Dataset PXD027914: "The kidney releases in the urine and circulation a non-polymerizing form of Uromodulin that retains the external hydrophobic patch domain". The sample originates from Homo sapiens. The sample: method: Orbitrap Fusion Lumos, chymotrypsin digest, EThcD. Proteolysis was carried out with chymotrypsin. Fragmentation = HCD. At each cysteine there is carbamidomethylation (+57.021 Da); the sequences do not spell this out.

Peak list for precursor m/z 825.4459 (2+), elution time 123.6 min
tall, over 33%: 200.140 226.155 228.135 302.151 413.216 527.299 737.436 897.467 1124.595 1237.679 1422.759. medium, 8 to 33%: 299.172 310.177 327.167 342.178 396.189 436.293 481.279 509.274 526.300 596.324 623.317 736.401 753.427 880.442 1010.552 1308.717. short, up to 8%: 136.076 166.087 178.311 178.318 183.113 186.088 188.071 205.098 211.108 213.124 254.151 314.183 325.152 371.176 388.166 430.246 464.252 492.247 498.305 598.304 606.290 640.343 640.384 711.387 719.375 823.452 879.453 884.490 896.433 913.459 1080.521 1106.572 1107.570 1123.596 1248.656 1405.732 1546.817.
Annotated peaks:
- int NA, 186.088
- a2+, 200.140
- y1+, 205.098
- b2-NH3+, 211.108
- int PK, 226.155
- b2+, 228.135
- int LNA, 299.172
- y2+, 302.151
- a3+, 314.183
- b3-NH3+, 325.152
- b3+, 342.178
- int LCP, 371.176
- int NLC, 388.166
- b4-NH3+, 396.189
- b4+, 413.216
- y3+, 430.246
- int PLPK, 436.293
- a5+, 498.305
- b5-NH3+, 509.274
- b5+, 526.300
- y4+, 527.299
- b6-NH3+, 623.317
- b6+, 640.343
- y5+, 640.384
- b7-NH3+, 736.401
- y6+, 737.436
- b7+, 753.427
- y7-NH3+, 880.442
- b8-NH3+, 896.433
- y7+, 897.467
- b8+, 913.459
- y8+, 1010.552
- b10-NH3+, 1106.572
- y9-NH3+, 1107.570
- b10+, 1123.596
- y9+, 1124.595
- y10+, 1237.679
- y11+, 1308.717
- y12-NH3+, 1405.732
- y12+, 1422.759
Peptide candidates: {"NLNAINLCPLPKPW": "high"}
Modified residues: only the fixed ones; Formula: C76H120N20O19S; Precursor error: +0.8 ppm; Bond coverage: 12 of 13; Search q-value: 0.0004; Protein's organism: Homo sapiens